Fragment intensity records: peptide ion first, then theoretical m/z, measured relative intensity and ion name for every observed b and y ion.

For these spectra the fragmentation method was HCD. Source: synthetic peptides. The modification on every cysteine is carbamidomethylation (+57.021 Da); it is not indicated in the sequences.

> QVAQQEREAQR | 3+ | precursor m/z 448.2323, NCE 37
175.119;23.0% "y1"
303.178;3.0% "y2"
330.183;13.0% "y5++"
374.215;9.0% "y3"
394.704;4.0% "y6++"
458.733;22.0% "y7++"
503.257;8.0% "y4"
522.763;17.0% "y8++"
558.281;100.0% "y9++"
607.815;10.0% "y10++"

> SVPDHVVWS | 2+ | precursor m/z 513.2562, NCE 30
106.050;37.0% "y1"
187.108;79.0% "b2"
292.129;57.0% "y2"
391.198;4.0% "y3"
420.206;58.0% "y7++"
536.246;3.0% "b5"
627.325;6.0% "y5"
635.315;18.0% "b6"
734.383;100.0% "b7"
742.352;3.0% "y6"
839.405;96.0% "y7"
920.462;5.0% "b8"

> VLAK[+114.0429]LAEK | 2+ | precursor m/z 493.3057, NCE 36
147.113;14.0% "y1"
213.160;28.0% "b2"
276.155;8.0% "y2"
284.197;1.0% "b3"
347.193;25.0% "y3"
387.229;3.0% "y6++"
443.771;4.0% "y7++"
460.277;40.0% "y4"
702.414;24.0% "y5"
773.452;100.0% "y6"
886.536;30.0% "y7"